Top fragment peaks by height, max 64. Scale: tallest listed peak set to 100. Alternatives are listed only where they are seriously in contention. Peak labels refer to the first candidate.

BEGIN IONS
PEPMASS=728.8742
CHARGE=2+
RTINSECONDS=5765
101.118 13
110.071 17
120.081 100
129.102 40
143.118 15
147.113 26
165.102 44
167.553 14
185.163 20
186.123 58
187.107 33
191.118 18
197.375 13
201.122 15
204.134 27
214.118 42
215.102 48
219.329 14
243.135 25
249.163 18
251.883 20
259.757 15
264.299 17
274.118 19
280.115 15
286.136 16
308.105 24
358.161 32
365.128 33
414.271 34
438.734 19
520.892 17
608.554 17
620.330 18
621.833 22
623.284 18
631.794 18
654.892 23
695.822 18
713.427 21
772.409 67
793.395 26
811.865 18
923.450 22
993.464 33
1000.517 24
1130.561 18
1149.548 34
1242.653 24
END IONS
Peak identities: y1-H2O at 129.102, y1 at 147.113, y2-H2O at 186.123, a2 at 187.107, y2 at 204.134, b2 at 215.102, LED internal at 358.161, y10++ at 621.833, y6 at 772.409, y8 at 1000.517, y10 at 1242.653
Assignment: DVLEDIPRWEGK (strong)
Mods: none
Elemental formula: C65H101N17O21
Theoretical neutral mass: 1455.7358 Da
Share of listed intensity explained: 31%
Source protein: Microtubule-associated protein 2 (Map2, P20357)
Position in protein: 294-305

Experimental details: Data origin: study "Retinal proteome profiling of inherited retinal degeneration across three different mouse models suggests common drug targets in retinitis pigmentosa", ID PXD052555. Sample from Mus musculus. Sample conditions: material: retina; genotype: Pde6b rd10 homozygous; health: retinitis pigmentosa model; time: postnatal day 38; setting: dark rearing to postnatal day 28, then cyclic light rearing for 9 days; sex: male. Protease: trypsin. Tandem mass spectra were obtained on Q Exactive by means of HCD fragmentation.